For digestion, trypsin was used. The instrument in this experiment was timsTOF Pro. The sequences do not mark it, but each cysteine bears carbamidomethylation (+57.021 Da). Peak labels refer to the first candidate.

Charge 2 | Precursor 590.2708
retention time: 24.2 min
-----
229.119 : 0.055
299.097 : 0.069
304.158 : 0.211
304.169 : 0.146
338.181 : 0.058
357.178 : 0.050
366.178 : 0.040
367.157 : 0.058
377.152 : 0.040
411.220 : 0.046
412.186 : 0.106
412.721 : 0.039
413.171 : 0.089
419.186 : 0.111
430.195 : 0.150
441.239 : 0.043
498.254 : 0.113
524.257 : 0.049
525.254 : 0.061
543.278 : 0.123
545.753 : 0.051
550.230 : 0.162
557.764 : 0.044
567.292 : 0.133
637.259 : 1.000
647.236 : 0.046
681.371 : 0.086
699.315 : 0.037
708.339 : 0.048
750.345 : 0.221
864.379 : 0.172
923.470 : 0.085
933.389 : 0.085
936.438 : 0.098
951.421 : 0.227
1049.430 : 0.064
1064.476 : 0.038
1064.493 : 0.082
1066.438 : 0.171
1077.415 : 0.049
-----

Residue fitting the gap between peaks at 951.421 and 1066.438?
The separation is 115.017, consistent with aspartate (D) at residue mass 115.027.

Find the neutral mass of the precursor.
Computed: 1178.527 Da. Method: (m/z − 1.00728) × 2.

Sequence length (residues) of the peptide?
Length: 10 residues.

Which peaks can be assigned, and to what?
229.119 b_2+; 304.158 y_2+; 367.157 y_6-NH3++; 412.186 b_4-H2O+; 413.171 b_4-NH3+; 419.186 y_3+; 430.195 b_4+; 543.278 b_5+; 550.230 y_4+; 637.259 y_5+; 750.345 y_6+; 864.379 y_7+; 951.421 y_8+; 1049.430 y_9-NH3+; 1066.438 y_9+

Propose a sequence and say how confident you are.
* LDSNISMDER (confident, 99%)

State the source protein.
DNA helicase RecQ (CCNA_03578, A0A0H3CDG4), residues 95 to 104.

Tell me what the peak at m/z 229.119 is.
The annotation at m/z 229.119 is b_2+, which stands for the first 2 residues (LD), charge 1+.

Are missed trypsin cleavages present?
None.